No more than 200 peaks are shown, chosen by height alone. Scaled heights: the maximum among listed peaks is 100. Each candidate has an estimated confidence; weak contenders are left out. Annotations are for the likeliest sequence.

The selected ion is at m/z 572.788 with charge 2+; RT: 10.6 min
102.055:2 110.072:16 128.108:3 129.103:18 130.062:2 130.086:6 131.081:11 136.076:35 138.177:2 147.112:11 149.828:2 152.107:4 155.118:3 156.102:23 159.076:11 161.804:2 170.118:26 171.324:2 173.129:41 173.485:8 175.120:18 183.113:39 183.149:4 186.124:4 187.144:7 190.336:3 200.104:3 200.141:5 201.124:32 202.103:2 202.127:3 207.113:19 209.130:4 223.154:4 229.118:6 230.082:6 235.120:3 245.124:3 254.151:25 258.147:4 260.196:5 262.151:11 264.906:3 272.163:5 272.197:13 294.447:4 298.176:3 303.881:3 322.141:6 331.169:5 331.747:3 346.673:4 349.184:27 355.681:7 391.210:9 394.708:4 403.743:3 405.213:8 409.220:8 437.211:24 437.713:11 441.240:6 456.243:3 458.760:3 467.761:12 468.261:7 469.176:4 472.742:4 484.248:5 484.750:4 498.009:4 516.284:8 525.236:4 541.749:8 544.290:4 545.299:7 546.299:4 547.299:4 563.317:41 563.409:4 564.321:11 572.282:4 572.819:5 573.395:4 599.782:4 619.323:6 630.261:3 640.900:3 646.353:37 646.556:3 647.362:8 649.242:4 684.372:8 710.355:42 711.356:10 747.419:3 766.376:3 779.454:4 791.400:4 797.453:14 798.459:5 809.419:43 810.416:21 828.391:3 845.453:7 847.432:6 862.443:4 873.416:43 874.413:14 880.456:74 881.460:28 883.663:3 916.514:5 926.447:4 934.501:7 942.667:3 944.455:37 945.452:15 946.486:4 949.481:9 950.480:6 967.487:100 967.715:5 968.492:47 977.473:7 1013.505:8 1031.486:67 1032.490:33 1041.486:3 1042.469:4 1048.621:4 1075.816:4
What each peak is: 131.081 (int. SA-CO), 136.076 (Y immonium), 159.076 (int. SA), 173.129 (a2), 175.120 (y1), 183.113 (b2-H2O), 201.124 (b2), 202.127 (b2+i), 245.124 (y2-NH3), 254.151 (b3-H2O), 262.151 (y2), 272.163 (b3), 322.141 (int. SAY), 346.673 (y5-H2O^2), 349.184 (y3), 355.681 (y5^2), 405.213 (y6-CH4SO^2), 437.211 (y6^2), 437.713 (y6^2+i), 469.176 (int. SAYM[+15.9949]), 525.236 (int. YM[+15.9949]K[+86.0368]), 563.317 (y4), 564.321 (y4+i), 646.353 (y5-CH4SO), 647.362 (y5-CH4SO+i), 710.355 (y5), 711.356 (y5+i), 809.419 (y6-CH4SO), 810.416 (y6-CH4SO+i), 873.416 (y6), 874.413 (y6+i), 880.456 (y7-CH4SO), 881.460 (y7-CH4SO+i), 926.447 (y7-H2O), 944.455 (y7), 945.452 (y7+i), 967.487 (y8-CH4SO), 968.492 (y8-CH4SO+i), 1031.486 (y8), 1032.490 (y8+i)
Top candidate: ISAYM[+15.9949]K[+86.0368]SSR
P(correct): 90%
Alternative assignments: none close
Calculated mass: 1143.5594 Da; Share of listed intensity explained: 66%; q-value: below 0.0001; Neutral mass: 1143.561 Da; Order not shown by the fragments: none

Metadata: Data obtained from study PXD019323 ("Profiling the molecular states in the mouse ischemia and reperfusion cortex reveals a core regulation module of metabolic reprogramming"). The biological source of the sample is Mus musculus. The proteins had been digested by trypsin. Tandem mass spectra were obtained on Q Exactive Plus by means of HCD fragmentation.